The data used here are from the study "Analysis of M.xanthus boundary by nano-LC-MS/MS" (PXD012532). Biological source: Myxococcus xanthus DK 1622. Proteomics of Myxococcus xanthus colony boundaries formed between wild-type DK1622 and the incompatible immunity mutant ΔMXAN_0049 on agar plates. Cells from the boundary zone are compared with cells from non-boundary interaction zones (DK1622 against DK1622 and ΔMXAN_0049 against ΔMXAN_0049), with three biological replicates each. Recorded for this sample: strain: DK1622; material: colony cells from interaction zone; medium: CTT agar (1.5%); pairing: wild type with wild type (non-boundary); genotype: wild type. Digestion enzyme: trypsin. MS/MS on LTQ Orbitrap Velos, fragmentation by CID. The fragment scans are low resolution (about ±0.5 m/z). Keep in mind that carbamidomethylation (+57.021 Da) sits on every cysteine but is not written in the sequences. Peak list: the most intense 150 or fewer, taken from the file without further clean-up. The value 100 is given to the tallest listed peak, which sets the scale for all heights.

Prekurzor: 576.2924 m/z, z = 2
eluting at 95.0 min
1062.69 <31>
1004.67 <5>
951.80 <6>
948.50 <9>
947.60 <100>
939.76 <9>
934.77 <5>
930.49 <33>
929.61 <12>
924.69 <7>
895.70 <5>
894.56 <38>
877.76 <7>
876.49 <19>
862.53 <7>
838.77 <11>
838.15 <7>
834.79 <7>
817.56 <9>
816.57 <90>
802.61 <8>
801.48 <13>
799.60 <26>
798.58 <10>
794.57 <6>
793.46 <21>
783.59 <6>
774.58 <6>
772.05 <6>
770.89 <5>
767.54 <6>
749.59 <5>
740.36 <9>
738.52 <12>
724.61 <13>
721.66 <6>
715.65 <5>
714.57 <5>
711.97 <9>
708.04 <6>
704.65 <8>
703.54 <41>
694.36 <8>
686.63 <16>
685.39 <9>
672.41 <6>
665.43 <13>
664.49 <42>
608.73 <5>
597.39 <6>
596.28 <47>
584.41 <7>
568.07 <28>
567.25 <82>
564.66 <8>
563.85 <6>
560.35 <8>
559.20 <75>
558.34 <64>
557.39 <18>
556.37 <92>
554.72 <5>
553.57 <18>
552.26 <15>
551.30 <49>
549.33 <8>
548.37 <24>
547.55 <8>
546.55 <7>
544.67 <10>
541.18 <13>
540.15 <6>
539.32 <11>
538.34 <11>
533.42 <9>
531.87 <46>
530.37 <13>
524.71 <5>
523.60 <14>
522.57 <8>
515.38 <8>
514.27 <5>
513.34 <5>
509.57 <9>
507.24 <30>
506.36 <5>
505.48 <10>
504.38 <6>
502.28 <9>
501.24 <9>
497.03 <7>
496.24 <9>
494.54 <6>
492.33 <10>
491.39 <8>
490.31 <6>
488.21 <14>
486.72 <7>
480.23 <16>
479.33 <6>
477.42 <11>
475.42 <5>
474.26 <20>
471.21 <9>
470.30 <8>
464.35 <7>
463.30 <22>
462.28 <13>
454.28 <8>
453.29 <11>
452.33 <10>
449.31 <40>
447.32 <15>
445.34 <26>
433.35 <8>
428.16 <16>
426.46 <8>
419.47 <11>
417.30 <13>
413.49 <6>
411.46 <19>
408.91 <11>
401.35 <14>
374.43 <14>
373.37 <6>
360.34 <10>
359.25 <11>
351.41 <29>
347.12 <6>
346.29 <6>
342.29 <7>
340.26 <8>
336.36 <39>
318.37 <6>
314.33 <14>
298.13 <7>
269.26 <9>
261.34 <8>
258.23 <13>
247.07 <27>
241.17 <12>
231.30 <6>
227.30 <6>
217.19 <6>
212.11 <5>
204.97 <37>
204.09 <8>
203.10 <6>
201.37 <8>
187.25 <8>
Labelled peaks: 187.25 = y2-H2O; 201.37 = b2; 204.97 = y2; 314.33 = b3; 336.36 = y3; 411.46 = b4-NH3; 428.16 = b4; 449.31 = y4; 538.34 = b5-H2O; 556.37 = b5; 557.39 = b5 M+1; 567.25 = parent-H2O++; 596.28 = y5; 597.39 = y5 M+1; 685.39 = b6-H2O; 703.54 = b6; 704.65 = b6 M+1; 724.61 = y6; 798.58 = b7-H2O; 799.60 = b7-NH3; 816.57 = b7; 817.56 = b7 M+1; 929.61 = b8-H2O; 947.60 = b8; 948.50 = b8 M+1; 1062.69 = b9
Proposed peptide: TVLNQFLMDA
Probability: 0.99
Not ruled out: none
Molecular formula: C51H82N12O16S
Error: +0.9 ppm
Explained intensity: 35%
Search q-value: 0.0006
Species: Myxococcus xanthus
Order not fixed by the main ion series: T1-V2